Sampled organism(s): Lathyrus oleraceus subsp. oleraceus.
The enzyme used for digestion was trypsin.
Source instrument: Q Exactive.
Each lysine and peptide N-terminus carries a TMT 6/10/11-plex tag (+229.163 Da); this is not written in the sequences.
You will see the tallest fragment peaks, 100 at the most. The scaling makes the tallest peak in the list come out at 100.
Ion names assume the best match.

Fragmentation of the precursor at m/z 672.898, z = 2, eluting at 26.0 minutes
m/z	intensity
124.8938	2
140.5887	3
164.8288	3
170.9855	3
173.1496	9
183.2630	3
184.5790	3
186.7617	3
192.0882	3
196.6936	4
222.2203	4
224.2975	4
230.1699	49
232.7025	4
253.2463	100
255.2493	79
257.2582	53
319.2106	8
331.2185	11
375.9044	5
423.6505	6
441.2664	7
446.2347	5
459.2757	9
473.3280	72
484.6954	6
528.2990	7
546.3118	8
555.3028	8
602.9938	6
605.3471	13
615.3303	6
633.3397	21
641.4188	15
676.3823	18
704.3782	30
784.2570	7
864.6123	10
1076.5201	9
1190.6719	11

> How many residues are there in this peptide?
Length: 9 residues.

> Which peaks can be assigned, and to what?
{"intact tag": 230.1699, "b1": 331.2185, "b2-H2O": 441.2664, "b2": 459.2757, "y2": 473.3280, "b3-H2O": 528.2990, "b3": 546.3118, "a4": 605.3471, "b4-H2O": 615.3303, "b4": 633.3397, "y4": 641.4188, "a5": 676.3823, "b5": 704.3782}

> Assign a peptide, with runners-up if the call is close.
* TQSSAPAPK, near certain

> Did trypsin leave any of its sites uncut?
None present.

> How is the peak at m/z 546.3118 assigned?
The signal at m/z 546.3118 corresponds to b3, namely the first 3 residues (TQS), charge 1+.

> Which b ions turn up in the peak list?
b1, b2, b3, b4 and b5.